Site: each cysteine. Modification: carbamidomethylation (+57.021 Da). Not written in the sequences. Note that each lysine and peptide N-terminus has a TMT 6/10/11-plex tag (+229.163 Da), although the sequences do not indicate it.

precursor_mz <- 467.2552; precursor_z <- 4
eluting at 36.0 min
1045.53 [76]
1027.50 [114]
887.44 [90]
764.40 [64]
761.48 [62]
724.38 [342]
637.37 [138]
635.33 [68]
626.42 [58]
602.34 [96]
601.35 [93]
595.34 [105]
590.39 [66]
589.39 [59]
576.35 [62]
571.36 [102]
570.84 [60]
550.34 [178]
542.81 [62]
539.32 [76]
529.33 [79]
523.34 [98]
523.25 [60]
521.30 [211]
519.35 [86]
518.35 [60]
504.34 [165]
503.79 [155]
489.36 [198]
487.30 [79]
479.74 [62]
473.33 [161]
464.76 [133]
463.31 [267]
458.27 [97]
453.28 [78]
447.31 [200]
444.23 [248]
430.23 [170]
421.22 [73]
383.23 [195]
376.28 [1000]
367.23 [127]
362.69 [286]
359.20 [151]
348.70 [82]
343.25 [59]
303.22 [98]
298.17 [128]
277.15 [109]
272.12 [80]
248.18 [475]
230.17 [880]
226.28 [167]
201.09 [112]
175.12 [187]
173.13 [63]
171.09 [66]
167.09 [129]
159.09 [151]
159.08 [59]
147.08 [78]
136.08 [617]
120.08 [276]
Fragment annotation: 136.08 (imm. Y); 230.17 (cleaved tag); 298.17 (b3++); 362.69 (b4++); 367.23 (b1); 376.28 (y1); 444.23 (b5++); 463.31 (y2); 479.74 (b6++); 523.25 (b7++); 550.34 (y3); 595.34 (b3); 637.37 (y4); 724.38 (b4); 887.44 (b5); 1027.50 (b7-H2O); 1045.53 (b7)
Proposed sequence: HLDEYASIASSSK (prob. 99%)
Mods: only the fixed ones
Formula: C76[13C]8H134N18[15N]2O27
Explained intensity: 46%
Bond coverage: 10 of 12
Source protein: Lysophosphatidylcholine acyltransferase 2 (LPCAT2, Q7L5N7)
Protein positions: 363-375
Taxon: Homo sapiens
Precursor neutral mass: 1864.992 Da
Order not fixed by the main ion series: L2-D3, I8-A9

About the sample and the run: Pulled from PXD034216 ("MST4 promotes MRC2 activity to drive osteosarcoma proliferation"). In terms of species, the sample is from Homo sapiens. Sample details: strain: SaOS-2; material: osteosarcoma cells; tmt mix: MST4 overexpression and empty vector control, three replicates each. The digesting enzyme was trypsin. Recorded with HCD fragmentation (instrument: Orbitrap Fusion).